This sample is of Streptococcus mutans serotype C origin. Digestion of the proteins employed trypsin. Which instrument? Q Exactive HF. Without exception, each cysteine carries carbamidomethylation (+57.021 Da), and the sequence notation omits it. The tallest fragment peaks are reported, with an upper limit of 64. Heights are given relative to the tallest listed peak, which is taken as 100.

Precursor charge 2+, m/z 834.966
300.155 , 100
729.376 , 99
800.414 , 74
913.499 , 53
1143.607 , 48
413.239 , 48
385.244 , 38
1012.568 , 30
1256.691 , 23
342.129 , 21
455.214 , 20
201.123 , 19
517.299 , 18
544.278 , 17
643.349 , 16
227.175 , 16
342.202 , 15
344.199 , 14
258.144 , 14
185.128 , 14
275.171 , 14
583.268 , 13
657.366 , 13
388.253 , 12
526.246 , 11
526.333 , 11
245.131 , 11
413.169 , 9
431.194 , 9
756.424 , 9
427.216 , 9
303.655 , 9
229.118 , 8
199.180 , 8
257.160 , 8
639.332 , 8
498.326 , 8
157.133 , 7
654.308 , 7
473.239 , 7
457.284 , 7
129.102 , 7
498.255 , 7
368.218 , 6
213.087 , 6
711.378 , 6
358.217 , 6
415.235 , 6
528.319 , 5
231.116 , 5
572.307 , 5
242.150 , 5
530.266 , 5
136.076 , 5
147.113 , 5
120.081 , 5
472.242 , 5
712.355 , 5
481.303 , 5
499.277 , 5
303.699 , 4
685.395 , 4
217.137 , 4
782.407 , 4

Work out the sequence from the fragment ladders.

With a charge of 2+, the precursor at m/z 834.966 amounts to 1667.917 Da as a neutral molecule.

Stepping through the y ions from the C-terminus, beginning from water plus a proton (19.018):
y1 147.113: +128.095 = K
y2 275.171: +128.058 = Q
y3 388.253: +113.082 = L/I
y4 517.299: +129.046 = E
y6 729.376: +212.077 = a gap consistent with D + P
y7 800.414: +71.038 = A
y8 913.499: +113.085 = L/I
y9 1012.568: +99.069 = V
y10 1143.607: +131.039 = M
y11 1256.691: +113.084 = L/I
From the last y ion to the intact peptide (MH+): 412.23 = a gap of unknown composition

The b-ion series, read from the N-terminus, with a start of 1.007 (one proton):
b2 185.128: +184.121 = a gap consistent with A + L/I
b3 300.155: +115.027 = D
b4 413.239: +113.084 = L/I
b6 657.366: +244.127 = a gap consistent with F + P, or L/I + M

Result: (184.121 Da)DLLMVLA(212.077 Da)ELQK, incomplete where a mass is shown. L = Leu or Ile.

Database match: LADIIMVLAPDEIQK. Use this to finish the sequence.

184.121 = LA (calculated 184.121)
212.077 = PD (calculated 212.080)
Its calculated mass is 1667.917 Da, and the precursor gives 1667.917.

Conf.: 99%
Identified fragments:
- 300.16: b3
- 729.38: y6
- 800.41: y7
- 913.50: y8
- 1143.61: y10
- 413.24: b4
- 385.24: a4
- 1012.57: y9
- 1256.69: y11
- 342.13: internal PDE
- 455.21: internal PDEI
- 201.12: internal DI-CO
- 517.30: y4
- 227.18: internal II
- 342.20: internal DII
- 344.20: internal IMV
- 258.14: y2-NH3
- 185.13: b2
- 275.17: y2
- 583.27: internal PDEIQ
- 657.37: b6
- 388.25: y3
- 245.13: internal IM
- 413.17: internal APDE
- 229.12: internal DI
- 199.18: internal II-CO
- 257.16: y2-H2O
- 157.13: a2
- 473.24: internal DIIM
- 457.28: internal IIMV
- 129.10: y1-H2O
- 213.09: internal PD
- 358.22: internal IIM
- 415.24: internal MVLA
- 231.12: internal MV
- 572.31: y10++
- 242.15: internal IQ
- 147.11: y1
- 712.36: y6-NH3
- 685.40: y12++
- 217.14: internal IM-CO
- 782.41: y7-H2O